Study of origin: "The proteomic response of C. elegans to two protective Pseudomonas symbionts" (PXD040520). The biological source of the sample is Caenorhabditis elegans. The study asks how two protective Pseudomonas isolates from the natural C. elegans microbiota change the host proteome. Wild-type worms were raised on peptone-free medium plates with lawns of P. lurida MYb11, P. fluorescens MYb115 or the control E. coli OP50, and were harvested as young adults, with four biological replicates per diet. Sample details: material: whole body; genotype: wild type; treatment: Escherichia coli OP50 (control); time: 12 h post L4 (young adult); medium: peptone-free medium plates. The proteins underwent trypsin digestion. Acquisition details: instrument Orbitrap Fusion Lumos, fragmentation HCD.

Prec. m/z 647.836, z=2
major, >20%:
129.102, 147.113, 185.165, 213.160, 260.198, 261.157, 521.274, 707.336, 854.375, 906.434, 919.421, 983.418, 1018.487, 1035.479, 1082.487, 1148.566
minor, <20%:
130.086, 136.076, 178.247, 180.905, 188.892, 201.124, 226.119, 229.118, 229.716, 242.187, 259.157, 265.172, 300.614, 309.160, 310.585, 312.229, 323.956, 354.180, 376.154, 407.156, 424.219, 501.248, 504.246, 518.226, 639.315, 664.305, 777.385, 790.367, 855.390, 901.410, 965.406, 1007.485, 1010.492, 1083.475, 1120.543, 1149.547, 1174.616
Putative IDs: {"SRQEYLEELK": 0.99}
Modifications: none; Formula: C56H91N15O20; Calculated mass: 1293.6565 Da; Stretches of unproven order: S1-E4
Fragment annotation:
147.113  y1
260.198  y2
501.248  b4
664.305  b5
777.385  b6
906.434  b7
1035.479  b8
1148.566  b9
129.102  y1-18
130.086  y1-17
242.187  y2-18
1007.485  a8
639.315  p-17^2
136.076  Y immonium
Probable co-eluting peptide: VLVEM[Oxidation]GEPYNK (2+), giving b2 213.160, y2 261.157, b3 312.229, y3 424.219, y4 521.274, y6 707.336, y7 854.375, y8 983.418, y9 1082.487